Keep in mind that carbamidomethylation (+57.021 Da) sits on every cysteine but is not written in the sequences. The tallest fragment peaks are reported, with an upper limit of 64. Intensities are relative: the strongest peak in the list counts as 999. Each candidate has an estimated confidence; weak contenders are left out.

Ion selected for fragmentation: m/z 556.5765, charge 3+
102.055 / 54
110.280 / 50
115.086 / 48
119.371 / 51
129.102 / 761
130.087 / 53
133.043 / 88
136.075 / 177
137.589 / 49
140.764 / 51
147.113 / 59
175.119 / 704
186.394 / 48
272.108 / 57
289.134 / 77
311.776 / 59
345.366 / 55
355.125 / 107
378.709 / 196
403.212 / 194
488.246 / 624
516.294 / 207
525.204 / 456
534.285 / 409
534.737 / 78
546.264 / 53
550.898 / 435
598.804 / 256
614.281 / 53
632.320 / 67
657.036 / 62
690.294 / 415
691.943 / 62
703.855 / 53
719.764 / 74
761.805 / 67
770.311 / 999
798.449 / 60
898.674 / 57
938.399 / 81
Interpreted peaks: 102.06: imm E; 133.04: imm C(cam); 175.12: y1; 272.11: b2-NH3; 289.13: b2; 403.21: y3; 488.25: y8^2; 516.29: y4; 550.90: prec-NH3^3; 690.29: y11^2; 761.81: y12-NH3^2; 770.31: y12^2
Candidate sequences:
* KCCEDGMRDIPMR	0.99
PTMs: only the fixed ones
Elemental formula: C64H110N22O22S4
Backbone bonds with an ion: 6 of 12
Species: Mus musculus
Neutral mass: 1666.708 Da

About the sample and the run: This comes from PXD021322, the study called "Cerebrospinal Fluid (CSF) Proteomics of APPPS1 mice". Sample origin: Mus musculus. Sample conditions: material: cerebrospinal fluid; time: adult. Enzyme used for proteolysis: trypsin. Fragmentation was carried out by HCD, with Q Exactive as the instrument.